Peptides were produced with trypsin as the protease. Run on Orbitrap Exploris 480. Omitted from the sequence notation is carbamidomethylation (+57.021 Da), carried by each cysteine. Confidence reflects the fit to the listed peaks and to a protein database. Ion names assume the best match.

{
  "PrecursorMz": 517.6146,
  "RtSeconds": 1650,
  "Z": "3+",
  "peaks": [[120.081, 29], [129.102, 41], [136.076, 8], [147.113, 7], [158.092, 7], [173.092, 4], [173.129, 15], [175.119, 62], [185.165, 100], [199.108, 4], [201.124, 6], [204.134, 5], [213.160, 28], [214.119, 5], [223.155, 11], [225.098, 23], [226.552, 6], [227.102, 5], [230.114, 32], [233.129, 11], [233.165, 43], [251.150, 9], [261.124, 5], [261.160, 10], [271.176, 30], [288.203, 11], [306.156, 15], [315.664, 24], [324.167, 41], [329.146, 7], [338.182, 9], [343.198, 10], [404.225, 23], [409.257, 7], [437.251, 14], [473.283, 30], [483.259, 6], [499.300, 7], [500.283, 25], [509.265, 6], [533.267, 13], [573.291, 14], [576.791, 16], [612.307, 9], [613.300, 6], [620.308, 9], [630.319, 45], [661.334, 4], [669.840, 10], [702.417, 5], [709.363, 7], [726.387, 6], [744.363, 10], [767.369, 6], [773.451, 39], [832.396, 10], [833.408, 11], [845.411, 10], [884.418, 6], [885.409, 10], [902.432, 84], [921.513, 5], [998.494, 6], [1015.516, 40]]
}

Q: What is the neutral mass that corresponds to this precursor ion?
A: That works out to 1549.822 Da: (m/z − 1.00728) × 3.

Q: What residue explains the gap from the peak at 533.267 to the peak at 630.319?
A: They sit 97.052 apart, and that matches proline (P) (residue mass 97.053).

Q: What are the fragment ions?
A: 185.165 (a2), 902.432 (y8), 175.119 (y1), 630.319 (y5), 324.167 (int. VSH), 1015.516 (y9), 230.114 (int. TQ), 213.160 (b2), 315.664 (y5^2+), 225.098 (int. SH), 404.225 (y3), 576.791 (y10^2+), 306.156 (int. VSH-H2O), 437.251 (int. IVSH), 533.267 (y4), 223.155 (int. HI-CO), 669.840 (y12^2+), 885.409 (y8-NH3), 744.363 (y6), 845.411 (y7), 251.150 (int. HI), 338.182 (int. SHI), 612.307 (y5-H2O), 620.308 (y11^2+), 158.092 (y1-NH3), 884.418 (y8-H2O), 726.387 (y13^2+), 998.494 (y9-NH3), 921.513 (b9), 227.102 (int. PE), 661.334 (y12-NH3^2+), 199.108 (int. PE-CO)

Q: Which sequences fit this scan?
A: VIVSHIGTNPETQR, probability 0.99

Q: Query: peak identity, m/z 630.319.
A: The ion y5 gives the peak at m/z 630.319; it corresponds to the last 5 residues (PETQR), charge 1+.